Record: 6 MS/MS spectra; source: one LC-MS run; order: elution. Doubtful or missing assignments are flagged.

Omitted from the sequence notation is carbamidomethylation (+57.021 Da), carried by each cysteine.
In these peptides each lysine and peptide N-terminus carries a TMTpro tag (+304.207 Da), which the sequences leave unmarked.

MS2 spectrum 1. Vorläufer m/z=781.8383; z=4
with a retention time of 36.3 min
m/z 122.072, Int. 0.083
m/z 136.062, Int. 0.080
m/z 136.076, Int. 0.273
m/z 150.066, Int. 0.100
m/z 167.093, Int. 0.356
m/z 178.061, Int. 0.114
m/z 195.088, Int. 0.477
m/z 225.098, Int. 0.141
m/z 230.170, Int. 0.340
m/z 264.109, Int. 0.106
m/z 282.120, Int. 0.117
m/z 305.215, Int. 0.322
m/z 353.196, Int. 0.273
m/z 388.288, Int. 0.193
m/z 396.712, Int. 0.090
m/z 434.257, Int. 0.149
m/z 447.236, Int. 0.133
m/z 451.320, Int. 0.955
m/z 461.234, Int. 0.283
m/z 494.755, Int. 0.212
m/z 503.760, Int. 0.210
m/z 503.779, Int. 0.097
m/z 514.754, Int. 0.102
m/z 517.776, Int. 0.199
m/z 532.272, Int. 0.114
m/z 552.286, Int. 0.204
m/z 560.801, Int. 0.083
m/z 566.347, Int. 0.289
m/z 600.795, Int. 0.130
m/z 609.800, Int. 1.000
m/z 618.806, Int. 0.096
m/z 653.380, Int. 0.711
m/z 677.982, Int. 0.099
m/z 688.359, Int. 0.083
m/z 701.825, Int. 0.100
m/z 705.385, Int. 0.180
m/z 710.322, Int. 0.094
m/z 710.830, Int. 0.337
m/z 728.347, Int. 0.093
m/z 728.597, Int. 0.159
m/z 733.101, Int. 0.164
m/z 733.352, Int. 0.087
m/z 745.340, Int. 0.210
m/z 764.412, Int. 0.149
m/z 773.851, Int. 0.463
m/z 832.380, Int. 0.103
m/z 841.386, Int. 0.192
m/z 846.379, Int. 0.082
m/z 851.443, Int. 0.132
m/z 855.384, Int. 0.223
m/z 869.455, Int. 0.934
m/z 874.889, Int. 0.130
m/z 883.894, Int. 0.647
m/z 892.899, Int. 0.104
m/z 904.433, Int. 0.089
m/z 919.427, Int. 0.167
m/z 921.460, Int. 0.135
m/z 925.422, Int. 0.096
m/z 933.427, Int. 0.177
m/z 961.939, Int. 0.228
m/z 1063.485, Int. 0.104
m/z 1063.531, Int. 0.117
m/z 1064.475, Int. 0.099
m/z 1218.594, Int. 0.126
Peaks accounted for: 136.08 [immonium Y] | 167.09 [GH-CO internal] | 195.09 [GH internal] | 225.10 [HS internal] | 264.11 [GHS-H2O internal] | 282.12 [GHS internal] | 305.22 [cleaved tag] | 353.20 [b3 2+] | 396.71 [b4 2+] | 434.26 [b1] | 451.32 [y1] | 461.23 [b5 2+] | 494.76 [y6-H2O 2+] | 503.76 [y6 2+] | 517.78 [b6 2+] | 532.27 [y7 2+] | 552.29 [b7-H3PO4 2+] | 566.35 [y2] | 609.80 [b8-H3PO4 2+] | 653.38 [y3] | 688.36 [b3-NH3] | 705.39 [b3] | 710.83 [b10-H3PO4 2+] | 764.41 [y4-H2O] | 851.44 [y5-H2O] | 869.46 [y5] | 904.43 [b5-NH3] | 921.46 [b5] | 1063.53 [y7] | 1218.59 [b8-H3PO4]
Match: ERDSELS[Phospho]DSDS[Phospho]GYGVGHSESDK
Reliability: low, 60%
Close rivals: ERDSELS[Phospho]DSDSGY[Phospho]GVGHSESDK [very low, 25%]
The fragments leave the site open.
Protein match: E3 ubiquitin-protein ligase UHRF1 (Uhrf1, Q8VDF2)
Taxon: Mus musculus

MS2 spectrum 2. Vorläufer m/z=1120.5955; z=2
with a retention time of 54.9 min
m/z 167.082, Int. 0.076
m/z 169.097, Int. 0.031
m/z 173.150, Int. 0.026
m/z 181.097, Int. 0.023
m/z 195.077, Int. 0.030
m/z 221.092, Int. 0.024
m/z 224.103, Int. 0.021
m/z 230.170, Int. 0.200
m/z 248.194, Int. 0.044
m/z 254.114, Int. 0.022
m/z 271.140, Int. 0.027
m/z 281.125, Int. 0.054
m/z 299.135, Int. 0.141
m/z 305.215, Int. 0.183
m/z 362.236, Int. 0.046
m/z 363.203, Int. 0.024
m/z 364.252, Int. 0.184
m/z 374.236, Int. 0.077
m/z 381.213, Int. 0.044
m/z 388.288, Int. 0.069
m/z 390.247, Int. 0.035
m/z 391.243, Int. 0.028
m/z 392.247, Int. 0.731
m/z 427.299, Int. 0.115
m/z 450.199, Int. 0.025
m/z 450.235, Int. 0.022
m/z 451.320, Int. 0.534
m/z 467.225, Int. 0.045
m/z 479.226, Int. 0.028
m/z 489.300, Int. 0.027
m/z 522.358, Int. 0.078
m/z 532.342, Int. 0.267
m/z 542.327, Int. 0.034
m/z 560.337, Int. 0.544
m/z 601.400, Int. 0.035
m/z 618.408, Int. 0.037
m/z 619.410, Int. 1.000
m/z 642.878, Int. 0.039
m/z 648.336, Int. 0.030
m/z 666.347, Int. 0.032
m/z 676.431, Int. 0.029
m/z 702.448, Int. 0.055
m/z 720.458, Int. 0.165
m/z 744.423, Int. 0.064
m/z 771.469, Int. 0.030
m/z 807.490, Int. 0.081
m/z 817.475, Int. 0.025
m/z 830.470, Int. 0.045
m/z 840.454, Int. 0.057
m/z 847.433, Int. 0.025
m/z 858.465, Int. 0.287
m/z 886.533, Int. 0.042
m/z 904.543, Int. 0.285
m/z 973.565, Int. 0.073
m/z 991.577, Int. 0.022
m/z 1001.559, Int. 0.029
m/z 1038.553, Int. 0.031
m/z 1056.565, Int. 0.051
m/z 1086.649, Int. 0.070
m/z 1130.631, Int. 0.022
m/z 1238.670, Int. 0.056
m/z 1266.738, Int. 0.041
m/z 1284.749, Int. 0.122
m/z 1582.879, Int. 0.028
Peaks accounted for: 169.10 [PA internal] | 281.13 [PSN-H2O internal] | 299.14 [PSN internal] | 305.22 [cleaved tag] | 364.25 [a1] | 392.25 [b1] | 451.32 [y1] | 467.23 [PAPSN internal] | 489.30 [b2] | 522.36 [y2] | 532.34 [a3] | 542.33 [b3-H2O] | 560.34 [b3] | 601.40 [y3-H2O] | 619.41 [y3] | 642.88 [y10-H3PO4 2+] | 702.45 [y4-H2O] | 720.46 [y4] | 744.42 [b5] | 807.49 [y5] | 830.47 [a6] | 840.45 [b6-H2O] | 858.47 [b6] | 886.53 [y6-H2O] | 904.54 [y6] | 973.57 [y7-H3PO4] | 1038.55 [b8-H2O] | 1056.57 [b8] | 1086.65 [y8-H3PO4] | 1238.67 [b10-H3PO4] | 1284.75 [y10-H3PO4] | 1582.88 [y13-H3PO4]
Match: SPAPSNPTLS[Phospho]PSTPAK
Reliability: very high, 99%
Explained intensity: 80%
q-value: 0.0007
Protein match: Myb-binding protein 1A (Mybbp1a, Q7TPV4)
Taxon: Mus musculus

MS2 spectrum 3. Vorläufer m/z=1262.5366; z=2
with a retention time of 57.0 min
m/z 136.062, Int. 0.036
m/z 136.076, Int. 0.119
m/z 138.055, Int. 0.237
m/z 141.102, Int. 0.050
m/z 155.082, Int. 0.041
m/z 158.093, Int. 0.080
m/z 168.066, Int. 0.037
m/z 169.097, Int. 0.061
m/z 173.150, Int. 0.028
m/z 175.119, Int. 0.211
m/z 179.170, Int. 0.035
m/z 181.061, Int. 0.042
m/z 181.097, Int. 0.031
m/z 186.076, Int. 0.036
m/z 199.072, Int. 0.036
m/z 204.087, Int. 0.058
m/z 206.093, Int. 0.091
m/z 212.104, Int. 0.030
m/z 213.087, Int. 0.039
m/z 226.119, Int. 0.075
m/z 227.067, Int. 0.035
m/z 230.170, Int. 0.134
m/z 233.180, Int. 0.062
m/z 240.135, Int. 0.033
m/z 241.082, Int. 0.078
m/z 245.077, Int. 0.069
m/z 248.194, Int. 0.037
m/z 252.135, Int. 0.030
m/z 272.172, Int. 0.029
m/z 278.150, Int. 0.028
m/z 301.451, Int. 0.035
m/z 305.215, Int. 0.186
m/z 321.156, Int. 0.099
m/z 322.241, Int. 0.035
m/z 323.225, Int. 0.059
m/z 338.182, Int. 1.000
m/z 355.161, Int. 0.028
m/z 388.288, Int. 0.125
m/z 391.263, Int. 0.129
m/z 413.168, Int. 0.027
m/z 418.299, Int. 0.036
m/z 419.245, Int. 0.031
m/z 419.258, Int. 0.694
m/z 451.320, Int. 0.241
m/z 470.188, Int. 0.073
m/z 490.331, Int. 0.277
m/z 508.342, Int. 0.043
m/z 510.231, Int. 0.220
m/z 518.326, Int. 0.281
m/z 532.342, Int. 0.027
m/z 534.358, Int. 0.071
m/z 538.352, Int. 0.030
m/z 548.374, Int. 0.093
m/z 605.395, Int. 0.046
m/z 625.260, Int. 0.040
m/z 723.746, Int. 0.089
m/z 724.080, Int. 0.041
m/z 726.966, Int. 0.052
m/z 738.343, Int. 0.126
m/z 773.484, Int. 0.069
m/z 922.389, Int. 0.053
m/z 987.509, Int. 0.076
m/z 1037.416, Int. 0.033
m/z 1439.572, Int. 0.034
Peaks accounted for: 136.08 [immonium Y] | 158.09 [y1-NH3] | 175.12 [y1] | 226.12 [PQ internal] | 227.07 [ED-H2O internal] | 245.08 [ED internal] | 305.22 [cleaved tag] | 321.16 [y2-NH3] | 338.18 [y2] | 355.16 [PQE internal] | 391.26 [a1] | 419.26 [b1] | 470.19 [PQED internal] | 490.33 [a2] | 510.23 [y4] | 518.33 [b2] | 625.26 [y5] | 738.34 [y6] | 922.39 [y8-H3PO4] | 987.51 [b6] | 1037.42 [y9-H3PO4] | 1439.57 [y12-H3PO4]
Match: NVPQEDICEDS[Phospho]DIDGDYR
Reliability: very high, 99%
Explained intensity: 61%
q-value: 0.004
Protein match: Importin subunit alpha-3 (Kpna4, O35343)
Taxon: Mus musculus

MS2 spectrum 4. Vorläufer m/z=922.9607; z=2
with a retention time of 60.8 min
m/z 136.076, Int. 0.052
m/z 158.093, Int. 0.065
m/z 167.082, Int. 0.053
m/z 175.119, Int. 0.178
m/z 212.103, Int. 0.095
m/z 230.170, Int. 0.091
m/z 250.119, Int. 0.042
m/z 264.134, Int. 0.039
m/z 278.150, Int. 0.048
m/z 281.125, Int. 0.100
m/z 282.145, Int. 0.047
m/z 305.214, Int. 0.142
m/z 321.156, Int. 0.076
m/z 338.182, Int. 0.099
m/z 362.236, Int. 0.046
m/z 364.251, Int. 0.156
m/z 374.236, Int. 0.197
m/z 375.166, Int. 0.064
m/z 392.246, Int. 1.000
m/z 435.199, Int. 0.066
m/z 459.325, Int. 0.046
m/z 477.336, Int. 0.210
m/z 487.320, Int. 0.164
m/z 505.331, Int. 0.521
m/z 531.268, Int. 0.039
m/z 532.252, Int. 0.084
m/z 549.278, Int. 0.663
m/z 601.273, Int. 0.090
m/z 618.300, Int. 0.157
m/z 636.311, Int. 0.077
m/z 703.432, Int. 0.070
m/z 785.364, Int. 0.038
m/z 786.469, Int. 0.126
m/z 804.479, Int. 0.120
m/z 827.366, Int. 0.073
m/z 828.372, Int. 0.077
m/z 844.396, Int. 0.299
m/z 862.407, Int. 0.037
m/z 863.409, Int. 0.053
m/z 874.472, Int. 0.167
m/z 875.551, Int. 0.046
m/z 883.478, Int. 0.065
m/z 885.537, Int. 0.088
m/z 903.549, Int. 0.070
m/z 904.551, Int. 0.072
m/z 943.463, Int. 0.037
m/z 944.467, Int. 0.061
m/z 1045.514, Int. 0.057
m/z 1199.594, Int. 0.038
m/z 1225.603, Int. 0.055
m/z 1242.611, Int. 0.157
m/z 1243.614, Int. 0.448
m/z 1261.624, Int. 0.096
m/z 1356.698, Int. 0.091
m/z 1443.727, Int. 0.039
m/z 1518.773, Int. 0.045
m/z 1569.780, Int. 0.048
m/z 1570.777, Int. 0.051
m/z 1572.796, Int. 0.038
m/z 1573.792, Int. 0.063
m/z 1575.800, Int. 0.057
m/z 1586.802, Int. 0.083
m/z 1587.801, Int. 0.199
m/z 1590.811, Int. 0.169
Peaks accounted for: 136.08 [immonium Y] | 158.09 [y1-NH3] | 175.12 [y1] | 212.10 [PN internal] | 305.21 [cleaved tag] | 321.16 [y2-NH3] | 338.18 [y2] | 364.25 [a1] | 375.17 [PNY internal] | 392.25 [b1] | 435.20 [y3-NH3] | 477.34 [a2] | 487.32 [b2-H2O] | 505.33 [b2] | 531.27 [y4-H2O] | 532.25 [y4-NH3] | 549.28 [y4] | 618.30 [y5-H3PO4] | 703.43 [b4] | 786.47 [b5-H2O] | 804.48 [b5] | 844.40 [y7-H3PO4] | 875.55 [a6] | 885.54 [b6-H2O] | 903.55 [b6] | 904.55 [b6 isotope] | 943.46 [y8-H3PO4] | 1242.61 [y11-H3PO4]
Match: SLPTTVPES[Phospho]PNYR
Reliability: very high, 99%
Explained intensity: 62%
Protein match: La-related protein 1 (Larp1, Q6ZQ58)
Taxon: Mus musculus

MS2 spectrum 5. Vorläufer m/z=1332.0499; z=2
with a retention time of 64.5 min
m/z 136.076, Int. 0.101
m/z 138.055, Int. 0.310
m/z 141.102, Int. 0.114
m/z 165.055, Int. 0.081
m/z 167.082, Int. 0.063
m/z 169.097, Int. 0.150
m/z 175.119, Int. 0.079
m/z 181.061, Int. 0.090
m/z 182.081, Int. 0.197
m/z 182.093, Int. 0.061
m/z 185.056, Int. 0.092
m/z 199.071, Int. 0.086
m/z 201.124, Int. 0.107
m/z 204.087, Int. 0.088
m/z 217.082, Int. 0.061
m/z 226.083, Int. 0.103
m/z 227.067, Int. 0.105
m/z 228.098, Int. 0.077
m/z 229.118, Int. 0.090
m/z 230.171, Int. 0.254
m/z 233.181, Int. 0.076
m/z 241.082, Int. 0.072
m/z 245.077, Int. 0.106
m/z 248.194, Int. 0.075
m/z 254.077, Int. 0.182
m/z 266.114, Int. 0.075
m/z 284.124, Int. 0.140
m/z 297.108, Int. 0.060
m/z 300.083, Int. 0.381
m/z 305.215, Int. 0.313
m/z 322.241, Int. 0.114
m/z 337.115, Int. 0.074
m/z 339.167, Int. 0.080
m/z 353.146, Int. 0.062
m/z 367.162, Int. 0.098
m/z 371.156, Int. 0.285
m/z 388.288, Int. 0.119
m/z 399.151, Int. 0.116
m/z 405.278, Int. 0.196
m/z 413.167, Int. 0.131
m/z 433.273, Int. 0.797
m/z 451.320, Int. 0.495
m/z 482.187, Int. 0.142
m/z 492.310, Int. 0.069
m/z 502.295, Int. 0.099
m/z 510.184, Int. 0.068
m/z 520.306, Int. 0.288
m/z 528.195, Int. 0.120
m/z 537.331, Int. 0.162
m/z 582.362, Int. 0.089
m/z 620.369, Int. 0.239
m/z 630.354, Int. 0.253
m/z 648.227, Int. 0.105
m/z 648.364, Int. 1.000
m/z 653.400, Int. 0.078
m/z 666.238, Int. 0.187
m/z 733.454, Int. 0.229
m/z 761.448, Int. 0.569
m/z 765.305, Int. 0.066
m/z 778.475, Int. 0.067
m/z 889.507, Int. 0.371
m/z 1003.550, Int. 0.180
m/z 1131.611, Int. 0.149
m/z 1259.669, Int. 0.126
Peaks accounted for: 136.08 [immonium Y] | 182.08 [y1] | 201.12 [DL-CO internal] | 217.08 [ED-CO internal] | 227.07 [ED-H2O internal] | 229.12 [DL internal] | 245.08 [ED internal] | 297.11 [y2] | 305.22 [cleaved tag] | 405.28 [a1] | 433.27 [b1] | 492.31 [a2] | 502.30 [b2-H2O] | 520.31 [b2] | 620.37 [a3] | 630.35 [b3-H2O] | 648.36 [b3] | 733.45 [a4] | 761.45 [b4] | 889.51 [b5] | 1003.55 [b6] | 1131.61 [b7] | 1259.67 [b8]
Match: QSQIQNQQSS[Phospho]DLDS[Phospho]DVEDY
Reliability: very low, 35%
Close rivals: QSQIQNQQS[Phospho]SDLDS[Phospho]DVEDY [very low, 25%]; QSQIQNQQS[Phospho]S[Phospho]DLDSDVEDY [very low, 25%]
The fragments leave the site open.
Protein match: DNA ligase 1 (Lig1, P37913)
Taxon: Mus musculus

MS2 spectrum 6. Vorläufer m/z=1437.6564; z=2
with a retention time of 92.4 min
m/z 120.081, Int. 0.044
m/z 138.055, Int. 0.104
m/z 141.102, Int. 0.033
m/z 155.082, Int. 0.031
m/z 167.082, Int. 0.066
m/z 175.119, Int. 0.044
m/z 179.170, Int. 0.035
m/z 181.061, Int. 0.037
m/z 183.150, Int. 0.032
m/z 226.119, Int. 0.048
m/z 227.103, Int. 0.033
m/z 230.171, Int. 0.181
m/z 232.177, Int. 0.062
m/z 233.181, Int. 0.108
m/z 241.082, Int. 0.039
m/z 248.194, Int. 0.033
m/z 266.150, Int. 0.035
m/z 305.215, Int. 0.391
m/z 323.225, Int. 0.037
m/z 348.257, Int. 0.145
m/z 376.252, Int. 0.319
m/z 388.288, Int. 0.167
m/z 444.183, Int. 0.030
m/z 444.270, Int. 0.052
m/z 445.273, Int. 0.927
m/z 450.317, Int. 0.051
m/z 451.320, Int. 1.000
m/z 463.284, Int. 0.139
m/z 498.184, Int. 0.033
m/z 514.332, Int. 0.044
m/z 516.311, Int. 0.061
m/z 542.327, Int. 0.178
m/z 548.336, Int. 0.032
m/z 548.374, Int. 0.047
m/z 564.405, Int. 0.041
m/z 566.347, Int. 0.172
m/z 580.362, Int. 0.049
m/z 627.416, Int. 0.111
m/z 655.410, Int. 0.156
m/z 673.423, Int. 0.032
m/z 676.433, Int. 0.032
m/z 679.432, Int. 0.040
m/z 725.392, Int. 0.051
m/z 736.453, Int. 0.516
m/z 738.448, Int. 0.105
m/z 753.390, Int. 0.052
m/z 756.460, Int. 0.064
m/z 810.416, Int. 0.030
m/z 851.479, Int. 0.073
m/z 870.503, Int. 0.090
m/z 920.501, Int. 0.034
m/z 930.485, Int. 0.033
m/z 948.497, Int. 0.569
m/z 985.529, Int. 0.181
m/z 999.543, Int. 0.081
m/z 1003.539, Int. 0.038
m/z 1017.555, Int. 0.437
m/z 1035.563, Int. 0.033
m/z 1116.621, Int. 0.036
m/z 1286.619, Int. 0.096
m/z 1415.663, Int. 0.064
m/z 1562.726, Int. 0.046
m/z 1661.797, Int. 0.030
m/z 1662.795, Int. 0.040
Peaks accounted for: 120.08 [immonium F] | 305.22 [cleaved tag] | 348.26 [a1] | 376.25 [b1] | 445.27 [b2-H3PO4] | 451.32 [y1] | 542.33 [b3-H3PO4] | 548.34 [y2-H2O] | 566.35 [y2] | 655.41 [b4-H3PO4] | 679.43 [y3] | 725.39 [a4] | 736.45 [y4] | 753.39 [b4] | 756.46 [b5-H3PO4] | 851.48 [y5] | 870.50 [b6-H3PO4] | 920.50 [y6-H3PO4] | 985.53 [b7-H3PO4] | 1017.56 [y7-H3PO4] | 1116.62 [y8-H3PO4] | 1286.62 [b10-H3PO4] | 1415.66 [b11-H3PO4] | 1562.73 [b12-H3PO4] | 1661.80 [b13-H3PO4] | 1662.80 [b13-H3PO4 isotope]
Match: AS[Phospho]PITNDGEDEFVPS[Phospho]DGLDK
Reliability: very high, 98%
Explained intensity: 66%
Protein match: DNA topoisomerase 2-beta (Top2b, Q64511)
Taxon: Mus musculus

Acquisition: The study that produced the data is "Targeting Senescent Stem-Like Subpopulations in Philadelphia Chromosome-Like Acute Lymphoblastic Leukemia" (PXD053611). The biological source of the sample is Mus musculus. Sample conditions: run type: fraction series; material: leukemia cells from xenograft; health: CRLF2-rearranged Ph-like B-cell acute lymphoblastic leukemia; treatment: ruxolitinib in vivo; extract: TiO2 phosphopeptide enrichment; mixed channels: ruxolitinib 0, 3, 7, 28, 56 days in two xenograft models; fraction: 5. Protease: trypsin. Instrument used: Q Exactive HF. Fragmentation used: HCD.